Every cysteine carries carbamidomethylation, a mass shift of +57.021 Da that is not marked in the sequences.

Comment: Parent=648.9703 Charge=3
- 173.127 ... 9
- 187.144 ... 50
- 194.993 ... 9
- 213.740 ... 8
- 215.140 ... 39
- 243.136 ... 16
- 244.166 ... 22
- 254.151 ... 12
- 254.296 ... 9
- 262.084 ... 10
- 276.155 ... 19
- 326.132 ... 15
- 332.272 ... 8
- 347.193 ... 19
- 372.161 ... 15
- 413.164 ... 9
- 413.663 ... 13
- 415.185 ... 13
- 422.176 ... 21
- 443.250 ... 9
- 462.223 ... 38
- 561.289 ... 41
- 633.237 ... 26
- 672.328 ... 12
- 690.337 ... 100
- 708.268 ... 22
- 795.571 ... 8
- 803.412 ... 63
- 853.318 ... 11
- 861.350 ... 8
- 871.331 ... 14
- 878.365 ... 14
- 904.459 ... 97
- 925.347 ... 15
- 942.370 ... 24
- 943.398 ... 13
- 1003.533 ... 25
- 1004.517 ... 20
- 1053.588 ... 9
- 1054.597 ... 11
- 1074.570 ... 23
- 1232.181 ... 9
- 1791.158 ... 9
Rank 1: EIM(+15.99)NM(+15.99)GYAVTIEVDAEK (confidence 99%)
PTMs: oxidation on M3 and oxidation on M5; Elemental formula: C82H133N19O31S2; Error: +1.8 ppm; Explained intensity: 69%; Backbone bonds with an ion: 11 of 16; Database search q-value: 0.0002; Species: Ramazzottius varieornatus; Neutral mass: 1943.889 Da; Order not fixed by the main ion series: E1-I2, M3-G6, E16-K17
Peak annotations: a2 at 215.140 | b2 at 243.136 | int(M(+15.99)N) at 262.084 | y2 at 276.155 | y3 at 347.193 | b3-H2O at 372.161 | int(EVDA) at 415.185 | int(VTIE) at 443.250 | y4 at 462.223 | y5 at 561.289 | b5-H2O at 633.237 | y6-H2O at 672.328 | y6 at 690.337 | b6 at 708.268 | y7 at 803.412 | b7-H2O at 853.318 | b7 at 871.331 | y8 at 904.459 | b8-NH3 at 925.347 | b8 at 942.370 | y9 at 1003.533 | y10 at 1074.570

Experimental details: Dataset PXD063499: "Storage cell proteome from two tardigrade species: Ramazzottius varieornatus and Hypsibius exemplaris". Species listed for the study: Ramazzottius varieornatus and Hypsibius exemplaris. The sample: material: storage cells; treatment: starved 48 h. Digested with trypsin. Fragment spectra were generated by HCD and measured on Orbitrap Exploris 480.